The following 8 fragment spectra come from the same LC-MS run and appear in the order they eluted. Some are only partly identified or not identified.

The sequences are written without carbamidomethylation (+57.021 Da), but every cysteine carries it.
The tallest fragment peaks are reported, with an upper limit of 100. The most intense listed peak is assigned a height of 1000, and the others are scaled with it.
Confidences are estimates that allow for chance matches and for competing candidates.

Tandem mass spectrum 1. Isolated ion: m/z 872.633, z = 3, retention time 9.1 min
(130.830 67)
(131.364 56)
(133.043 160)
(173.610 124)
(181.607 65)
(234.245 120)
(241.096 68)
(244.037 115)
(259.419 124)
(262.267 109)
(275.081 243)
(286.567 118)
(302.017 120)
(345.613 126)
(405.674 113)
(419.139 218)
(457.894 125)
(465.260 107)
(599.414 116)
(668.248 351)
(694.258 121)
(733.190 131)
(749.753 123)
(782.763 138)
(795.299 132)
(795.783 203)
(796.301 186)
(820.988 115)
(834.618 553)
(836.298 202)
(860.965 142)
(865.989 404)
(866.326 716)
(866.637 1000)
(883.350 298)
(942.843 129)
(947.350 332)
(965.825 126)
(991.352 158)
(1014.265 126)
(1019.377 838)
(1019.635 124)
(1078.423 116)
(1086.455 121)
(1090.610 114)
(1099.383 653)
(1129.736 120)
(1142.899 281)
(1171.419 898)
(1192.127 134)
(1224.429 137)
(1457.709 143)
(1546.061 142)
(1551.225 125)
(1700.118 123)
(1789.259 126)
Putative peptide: GGCGSCGSSKGGCGSCGCSQSNCCK
Confidence in the match: strong, 90%
Residues whose order the peaks leave open: G1-C3, G7-S8, S9-G12, C13-C18, S21-K25
Fragment assignments: 866.637 [parent-18^3]; 1171.419 [y22^2]; 1019.377 [y19^2]; 866.326 [y7-17]; 1099.383 [y20^2]; 668.248 [y5]; 947.350 [y17^2]; 883.350 [y7]; 1142.899 [y21^2]; 275.081 [b3]; 419.139 [b5]; 796.301 [y6]; 133.043 [immonium C(cam)]; 782.763 [y13^2]; 965.825 [b20-18^2]; 749.753 [b16-18^2]

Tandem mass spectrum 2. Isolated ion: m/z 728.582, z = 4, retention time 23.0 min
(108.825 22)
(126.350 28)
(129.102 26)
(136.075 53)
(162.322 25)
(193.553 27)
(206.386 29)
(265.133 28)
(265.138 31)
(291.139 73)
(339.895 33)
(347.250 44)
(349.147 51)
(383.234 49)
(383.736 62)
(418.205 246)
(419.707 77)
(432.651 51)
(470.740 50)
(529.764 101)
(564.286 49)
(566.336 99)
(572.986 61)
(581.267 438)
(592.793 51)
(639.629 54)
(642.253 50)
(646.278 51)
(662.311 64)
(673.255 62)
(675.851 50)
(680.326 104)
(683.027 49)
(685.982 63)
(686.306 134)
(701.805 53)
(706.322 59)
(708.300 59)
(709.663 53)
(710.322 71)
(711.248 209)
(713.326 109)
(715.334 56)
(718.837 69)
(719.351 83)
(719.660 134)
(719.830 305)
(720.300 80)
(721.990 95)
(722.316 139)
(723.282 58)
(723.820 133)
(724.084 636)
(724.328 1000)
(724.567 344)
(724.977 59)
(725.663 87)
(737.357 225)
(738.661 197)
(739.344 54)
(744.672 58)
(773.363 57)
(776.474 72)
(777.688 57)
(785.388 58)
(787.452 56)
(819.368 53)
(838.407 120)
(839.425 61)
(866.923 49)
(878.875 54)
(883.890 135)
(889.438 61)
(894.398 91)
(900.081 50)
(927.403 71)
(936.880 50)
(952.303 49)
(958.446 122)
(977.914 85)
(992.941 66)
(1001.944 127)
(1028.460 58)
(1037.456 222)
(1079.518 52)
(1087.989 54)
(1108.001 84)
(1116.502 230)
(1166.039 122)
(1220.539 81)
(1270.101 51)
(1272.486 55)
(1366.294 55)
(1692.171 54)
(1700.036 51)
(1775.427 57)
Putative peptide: KVNGSSPDTATSGGYHSPGDSATGVYGEGR
Confidence in the match: strong, 90%
Residues whose order the peaks leave open: K1-D8, T9-A10, G13-S21, G27-R30
Fragment assignments: 724.328 [parent-17^4]; 724.084 [parent-18^4]; 581.267 [y5]; 418.205 [y4]; 1116.502 [b24^2]; 737.357 [y7]; 1037.456 [b22^2]; 883.890 [y18^2]; 1001.944 [b21^2]; 1166.039 [b25^2]; 838.407 [y8]; 680.326 [y6]; 529.764 [b11^2]; 725.663 [b23^3]; 977.914 [y20^2]; 1108.001 [b24-17^2]; 719.351 [y7-18]; 419.707 [y8^2]; 291.139 [y5^2]; 927.403 [y19^2]; 992.941 [b21-18^2]; 744.672 [b24^3]; 785.388 [b8]; 1028.460 [b22-18^2]; 777.688 [b25^3]; 1087.989 [b23^2]; 709.663 [y22^3]; 136.075 [immonium Y]

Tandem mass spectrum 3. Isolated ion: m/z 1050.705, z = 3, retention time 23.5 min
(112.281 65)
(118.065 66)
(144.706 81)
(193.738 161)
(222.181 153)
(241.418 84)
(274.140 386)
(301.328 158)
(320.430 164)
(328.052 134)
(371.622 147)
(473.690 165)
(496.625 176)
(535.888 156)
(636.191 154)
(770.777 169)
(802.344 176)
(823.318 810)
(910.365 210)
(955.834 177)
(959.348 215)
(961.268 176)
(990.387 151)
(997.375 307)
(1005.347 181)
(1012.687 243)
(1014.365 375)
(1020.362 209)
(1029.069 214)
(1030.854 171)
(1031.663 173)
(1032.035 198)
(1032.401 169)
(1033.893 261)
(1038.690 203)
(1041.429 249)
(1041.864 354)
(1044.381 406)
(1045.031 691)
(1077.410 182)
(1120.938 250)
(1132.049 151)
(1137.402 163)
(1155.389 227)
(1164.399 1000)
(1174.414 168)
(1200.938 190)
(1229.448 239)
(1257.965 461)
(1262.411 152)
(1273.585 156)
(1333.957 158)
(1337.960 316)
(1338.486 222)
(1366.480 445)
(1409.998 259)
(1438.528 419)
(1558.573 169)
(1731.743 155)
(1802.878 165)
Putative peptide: GGCGSGCGGCSSSCGGCGSRCYVPVCCCK
Confidence in the match: strong, 90%
Residues whose order the peaks leave open: G15-V23, P24-K29
Fragment assignments: 1164.399 [b23^2]; 823.318 [y6]; 1045.031 [parent-17^3]; 1257.965 [y22^2]; 1366.480 [y24^2]; 1438.528 [y26^2]; 1337.960 [y23^2]; 1033.893 [y17^2]; 1409.998 [y25^2]; 1120.938 [y19^2]; 1012.687 [y27^3]; 1229.448 [y21^2]; 1155.389 [b23-18^2]; 959.348 [y26^3]; 910.365 [y15^2]; 1200.938 [y20^2]; 1077.410 [y18^2]; 1333.957 [b26-17^2]; 636.191 [b7]; 990.387 [y16^2]

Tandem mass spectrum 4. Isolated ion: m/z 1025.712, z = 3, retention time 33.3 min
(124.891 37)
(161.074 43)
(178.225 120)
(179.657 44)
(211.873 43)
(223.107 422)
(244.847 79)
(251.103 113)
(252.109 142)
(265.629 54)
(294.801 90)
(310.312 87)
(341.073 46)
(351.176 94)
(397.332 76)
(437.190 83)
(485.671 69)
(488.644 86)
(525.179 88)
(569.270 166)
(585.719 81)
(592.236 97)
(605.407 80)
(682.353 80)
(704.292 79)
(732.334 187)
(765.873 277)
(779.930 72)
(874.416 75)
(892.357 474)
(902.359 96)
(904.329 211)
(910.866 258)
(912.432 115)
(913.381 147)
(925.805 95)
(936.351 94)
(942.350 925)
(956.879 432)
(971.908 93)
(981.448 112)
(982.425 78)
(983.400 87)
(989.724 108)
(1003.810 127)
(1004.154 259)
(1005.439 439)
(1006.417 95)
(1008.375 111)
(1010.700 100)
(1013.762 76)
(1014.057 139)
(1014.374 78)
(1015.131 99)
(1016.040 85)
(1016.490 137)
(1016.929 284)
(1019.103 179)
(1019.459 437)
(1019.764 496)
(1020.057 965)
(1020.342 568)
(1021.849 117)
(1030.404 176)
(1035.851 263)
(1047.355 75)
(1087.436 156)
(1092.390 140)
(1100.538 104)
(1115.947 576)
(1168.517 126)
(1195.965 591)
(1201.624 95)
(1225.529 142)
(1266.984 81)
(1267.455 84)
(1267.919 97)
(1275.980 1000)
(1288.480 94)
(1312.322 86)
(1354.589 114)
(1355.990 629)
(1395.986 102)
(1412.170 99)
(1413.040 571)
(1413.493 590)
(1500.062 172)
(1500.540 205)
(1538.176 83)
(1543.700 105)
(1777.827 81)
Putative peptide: SYNCCCGNFSSHSCEGYLCYSGYSR
Confidence in the match: very strong, 99%
Residues whose order the peaks leave open: S1-Y2, S11-C14, S21-R25
Fragment assignments: 1275.980 [y21^2]; 942.350 [y23^3]; 1355.990 [y22^2]; 1195.965 [y20^2]; 1115.947 [y19^2]; 1413.040 [y23^2]; 892.357 [y7]; 1005.439 [y8]; 956.879 [y16^2]; 223.107 [a2]; 1035.851 [b17^2]; 904.329 [y22^3]; 732.334 [y6]; 1030.404 [y17^2]; 569.270 [y5]; 1087.436 [y18^2]; 913.381 [y15^2]; 1225.529 [y10]; 1092.390 [b18^2]; 1168.517 [y9]; 1354.589 [y11]; 251.103 [b2]; 925.805 [b15^2]; 525.179 [b4]; 1267.455 [y21-17^2]; 437.190 [internal YLC]; 1266.984 [y21-18^2]

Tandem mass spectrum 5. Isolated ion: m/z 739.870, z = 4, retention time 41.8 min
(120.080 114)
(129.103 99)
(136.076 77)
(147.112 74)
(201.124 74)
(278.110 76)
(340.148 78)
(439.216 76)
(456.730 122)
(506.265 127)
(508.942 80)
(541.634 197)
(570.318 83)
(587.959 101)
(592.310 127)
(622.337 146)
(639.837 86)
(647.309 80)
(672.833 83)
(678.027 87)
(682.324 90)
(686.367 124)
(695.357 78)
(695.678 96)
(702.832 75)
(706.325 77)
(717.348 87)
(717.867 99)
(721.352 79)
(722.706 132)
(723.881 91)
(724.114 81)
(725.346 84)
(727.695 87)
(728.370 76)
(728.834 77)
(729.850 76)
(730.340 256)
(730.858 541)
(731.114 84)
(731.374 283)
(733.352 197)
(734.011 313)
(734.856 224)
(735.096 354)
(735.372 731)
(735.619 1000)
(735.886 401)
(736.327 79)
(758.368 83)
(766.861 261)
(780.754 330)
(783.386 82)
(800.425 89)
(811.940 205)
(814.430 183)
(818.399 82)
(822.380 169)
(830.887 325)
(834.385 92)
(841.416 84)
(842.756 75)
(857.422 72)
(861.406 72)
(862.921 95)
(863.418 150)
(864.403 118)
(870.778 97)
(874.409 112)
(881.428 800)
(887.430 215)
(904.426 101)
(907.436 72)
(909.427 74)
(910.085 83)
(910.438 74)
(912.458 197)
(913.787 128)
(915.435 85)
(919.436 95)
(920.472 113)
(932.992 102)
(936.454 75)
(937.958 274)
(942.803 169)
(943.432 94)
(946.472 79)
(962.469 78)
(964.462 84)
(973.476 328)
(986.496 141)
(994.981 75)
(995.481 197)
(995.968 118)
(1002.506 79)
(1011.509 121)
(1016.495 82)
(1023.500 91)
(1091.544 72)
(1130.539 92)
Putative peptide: KQQNVDQAVATLQGEGLSMTGTVCHVGK
Confidence in the match: strong, 90%
Residues whose order the peaks leave open: K1-Q7, G14-T20, G21-G27
Fragment assignments: 735.619 [parent-17^4]; 735.372 [parent-18^4]; 973.476 [y19^2]; 830.887 [y16^2]; 937.958 [y18^2]; 766.861 [y15^2]; 887.430 [y17^2]; 912.458 [b8]; 822.380 [y16-17^2]; 592.310 [b11^2]; 506.265 [b9^2]; 456.730 [b8^2]; 1011.509 [b9]; 120.080 [b2-18^2]; 129.103 [y1-18]; 682.324 [y6-17]; 639.837 [b12-18^2]; 964.462 [y19-18^2]; 841.416 [b7]; 783.386 [y7-17]; 695.357 [b6-18]; 729.850 [y14-17^2]; 147.112 [y1]; 857.422 [y8]

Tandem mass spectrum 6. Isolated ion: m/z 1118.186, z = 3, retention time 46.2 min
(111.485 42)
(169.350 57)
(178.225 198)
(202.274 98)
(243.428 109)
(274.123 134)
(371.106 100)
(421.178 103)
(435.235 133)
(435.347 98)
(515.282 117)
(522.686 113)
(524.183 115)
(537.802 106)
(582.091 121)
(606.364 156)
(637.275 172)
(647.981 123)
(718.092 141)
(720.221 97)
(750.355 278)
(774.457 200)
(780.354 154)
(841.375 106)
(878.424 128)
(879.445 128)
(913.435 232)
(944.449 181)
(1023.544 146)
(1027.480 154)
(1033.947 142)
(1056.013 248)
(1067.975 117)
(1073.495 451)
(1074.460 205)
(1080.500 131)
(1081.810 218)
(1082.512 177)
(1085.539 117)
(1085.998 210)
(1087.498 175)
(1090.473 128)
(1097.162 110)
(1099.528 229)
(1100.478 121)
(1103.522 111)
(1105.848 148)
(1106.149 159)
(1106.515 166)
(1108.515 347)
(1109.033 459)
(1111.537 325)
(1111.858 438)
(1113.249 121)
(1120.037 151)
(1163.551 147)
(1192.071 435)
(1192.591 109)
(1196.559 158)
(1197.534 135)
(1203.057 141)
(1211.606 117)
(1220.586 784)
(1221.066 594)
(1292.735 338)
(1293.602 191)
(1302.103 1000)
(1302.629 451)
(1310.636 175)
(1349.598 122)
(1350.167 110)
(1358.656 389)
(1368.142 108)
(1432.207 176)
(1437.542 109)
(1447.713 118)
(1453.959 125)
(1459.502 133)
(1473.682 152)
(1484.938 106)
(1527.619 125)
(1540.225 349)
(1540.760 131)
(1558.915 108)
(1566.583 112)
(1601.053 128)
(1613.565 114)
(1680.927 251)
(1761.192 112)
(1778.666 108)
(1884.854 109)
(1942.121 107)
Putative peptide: ICSEFIYGGSQGNNNNFQTEAICLVTCKK
Confidence in the match: strong, 90%
Residues whose order the peaks leave open: S3-E4, N15-T26, C27-K29
Fragment assignments: 1302.103 [y23^2]; 1220.586 [y22^2]; 1192.071 [y21^2]; 1358.656 [y24^2]; 1540.225 [y27^2]; 1111.537 [y19-17^2]; 750.355 [b6]; 1056.013 [y18^2]; 913.435 [y15^2]; 1293.602 [y23-17^2]; 1432.207 [y25^2]; 637.275 [b5]; 1027.480 [y17^2]; 1120.037 [y19^2]; 1163.551 [y20^2]; 274.123 [b2]; 435.235 [y3]; 1080.500 [y28^3]; 524.183 [internal CSEF]; 537.802 [y9-18^2]

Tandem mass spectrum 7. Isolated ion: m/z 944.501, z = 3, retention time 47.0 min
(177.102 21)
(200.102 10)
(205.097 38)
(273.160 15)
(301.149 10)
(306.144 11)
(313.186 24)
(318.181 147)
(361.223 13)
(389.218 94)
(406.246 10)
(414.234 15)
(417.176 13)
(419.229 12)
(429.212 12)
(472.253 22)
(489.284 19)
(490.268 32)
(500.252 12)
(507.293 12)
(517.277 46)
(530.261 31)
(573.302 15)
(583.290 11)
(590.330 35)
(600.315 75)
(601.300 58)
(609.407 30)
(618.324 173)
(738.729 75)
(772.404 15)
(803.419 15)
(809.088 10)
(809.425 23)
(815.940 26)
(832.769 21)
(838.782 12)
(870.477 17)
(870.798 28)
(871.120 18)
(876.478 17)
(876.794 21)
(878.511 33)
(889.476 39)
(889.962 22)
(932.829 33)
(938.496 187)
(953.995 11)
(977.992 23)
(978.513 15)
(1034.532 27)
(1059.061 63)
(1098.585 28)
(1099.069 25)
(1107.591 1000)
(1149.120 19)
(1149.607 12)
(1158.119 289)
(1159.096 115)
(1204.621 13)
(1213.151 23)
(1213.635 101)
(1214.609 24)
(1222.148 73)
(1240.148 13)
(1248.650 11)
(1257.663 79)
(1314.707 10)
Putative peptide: GFLAQTPPLEFPVHQYQPGDHVLIK
Confidence in the match: strong, 90%
Residues whose order the peaks leave open: G1-F2, P8-L9, P12-Q17, P18-D20, H21-K25
Fragment assignments: 1107.591 [y19^2]; 1158.119 [y20^2]; 938.496 [parent-18^3]; 618.324 [b6]; 318.181 [b3]; 1213.635 [y21-17^2]; 389.218 [b4]; 1257.663 [y22^2]; 600.315 [b6-18]; 1222.148 [y21^2]; 1059.061 [y18^2]; 601.300 [b6-17]; 517.277 [b5]; 889.476 [y15^2]; 205.097 [b2]; 590.330 [a6]; 878.511 [y8]; 609.407 [y5]; 1098.585 [y19-18^2]; 815.940 [y14^2]; 1099.069 [y19-17^2]; 313.186 [internal LAQ]; 177.102 [a2]; 489.284 [a5]; 414.234 [internal LAQT]; 361.223 [a4]; 838.782 [y22^3]; 1149.607 [y20-17^2]; 500.252 [b5-17]; 1248.650 [y22-18^2]; 953.995 [y16^2]; 200.102 [internal AQ]; 301.149 [internal AQT]

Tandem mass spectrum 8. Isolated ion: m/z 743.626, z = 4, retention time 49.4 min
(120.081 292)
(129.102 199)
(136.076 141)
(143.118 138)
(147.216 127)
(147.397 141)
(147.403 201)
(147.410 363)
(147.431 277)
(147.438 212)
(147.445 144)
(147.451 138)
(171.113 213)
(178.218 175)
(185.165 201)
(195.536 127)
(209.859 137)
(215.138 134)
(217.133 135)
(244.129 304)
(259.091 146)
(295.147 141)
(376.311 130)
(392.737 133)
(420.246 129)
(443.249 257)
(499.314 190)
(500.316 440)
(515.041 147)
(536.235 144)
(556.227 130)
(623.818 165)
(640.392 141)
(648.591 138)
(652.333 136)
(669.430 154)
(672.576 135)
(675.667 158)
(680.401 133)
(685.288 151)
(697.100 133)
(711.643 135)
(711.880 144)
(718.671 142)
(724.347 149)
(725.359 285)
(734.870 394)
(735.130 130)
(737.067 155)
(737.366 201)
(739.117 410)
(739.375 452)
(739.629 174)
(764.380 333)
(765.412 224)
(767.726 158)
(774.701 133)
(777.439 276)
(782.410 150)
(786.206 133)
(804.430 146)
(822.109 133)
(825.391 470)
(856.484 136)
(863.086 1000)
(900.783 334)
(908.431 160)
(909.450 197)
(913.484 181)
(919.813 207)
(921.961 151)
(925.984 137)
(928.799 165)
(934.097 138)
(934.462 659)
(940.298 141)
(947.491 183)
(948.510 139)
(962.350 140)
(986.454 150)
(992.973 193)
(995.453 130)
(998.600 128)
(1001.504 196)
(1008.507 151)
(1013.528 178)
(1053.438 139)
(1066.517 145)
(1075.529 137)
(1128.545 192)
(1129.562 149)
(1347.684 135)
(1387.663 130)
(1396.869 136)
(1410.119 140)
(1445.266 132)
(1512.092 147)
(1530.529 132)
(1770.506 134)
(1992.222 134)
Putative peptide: GLTLLSRLECSDVIMDHCSPQLTGLR
Confidence in the match: weak, 60%
Fragment assignments: 863.086 [y22^3]; 934.462 [y24^3]; 825.391 [y21^3]; 739.375 [parent-17^4]; 739.117 [parent-18^4]; 900.783 [y23^3]; 764.380 [y13^2]; 171.113 [b2]; 1013.528 [y9-18]; 739.629 [parent-17^4 isotope]; 143.118 [a2]; 392.737 [y7^2]

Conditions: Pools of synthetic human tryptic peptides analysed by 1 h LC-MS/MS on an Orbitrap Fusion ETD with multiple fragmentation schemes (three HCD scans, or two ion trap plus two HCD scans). Sample conditions: run type: standard. Ion dissociation was performed by HCD. The peptides are synthetic standards.